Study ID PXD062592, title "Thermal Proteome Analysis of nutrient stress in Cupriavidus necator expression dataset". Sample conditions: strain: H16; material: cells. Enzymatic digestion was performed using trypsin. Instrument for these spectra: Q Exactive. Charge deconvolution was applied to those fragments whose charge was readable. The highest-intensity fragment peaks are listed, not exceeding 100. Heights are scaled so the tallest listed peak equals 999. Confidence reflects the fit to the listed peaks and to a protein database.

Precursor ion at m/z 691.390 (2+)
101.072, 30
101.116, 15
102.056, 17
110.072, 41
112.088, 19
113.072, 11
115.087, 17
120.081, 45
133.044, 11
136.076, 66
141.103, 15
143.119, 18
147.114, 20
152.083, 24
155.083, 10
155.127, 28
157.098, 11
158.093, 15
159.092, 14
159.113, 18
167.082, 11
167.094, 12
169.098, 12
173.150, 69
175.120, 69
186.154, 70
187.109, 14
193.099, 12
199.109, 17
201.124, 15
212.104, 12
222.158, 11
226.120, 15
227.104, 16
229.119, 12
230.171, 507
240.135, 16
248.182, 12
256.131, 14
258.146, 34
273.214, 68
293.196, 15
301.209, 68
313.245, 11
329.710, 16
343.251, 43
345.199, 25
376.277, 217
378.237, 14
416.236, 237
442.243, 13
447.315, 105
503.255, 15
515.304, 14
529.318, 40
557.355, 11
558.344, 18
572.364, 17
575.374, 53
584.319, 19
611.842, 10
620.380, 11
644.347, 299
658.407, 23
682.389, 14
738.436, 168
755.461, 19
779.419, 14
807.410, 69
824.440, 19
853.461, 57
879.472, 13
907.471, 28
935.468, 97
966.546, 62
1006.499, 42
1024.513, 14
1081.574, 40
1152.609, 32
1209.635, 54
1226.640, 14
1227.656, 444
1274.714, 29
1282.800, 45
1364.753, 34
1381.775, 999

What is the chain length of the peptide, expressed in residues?
Number of residues: 8.

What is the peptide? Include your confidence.
[+229.1629]-ADLDYQAK[+229.1629]
Est. probability: 0.99

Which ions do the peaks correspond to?
101.072: Q immonium
136.076: Y immonium
230.171: whole tag
273.214: a1
301.209: b1
376.277: y1
416.236: b2
447.315: y2
529.318: b3
558.344: y3-NH3
575.374: y3
644.347: b4
682.389: precursor-H2O(2+)
738.436: y4
779.419: a5
807.410: b5
853.461: y5
907.471: a6
935.468: b6
966.546: y6
1006.499: b7
1081.574: y7
1381.775: precursor

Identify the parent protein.
3-deoxy-D-manno-oct-2-ulosonic acid (Kdo) hydroxylase (H16_A0231, Q0KF38), residues 241 to 248.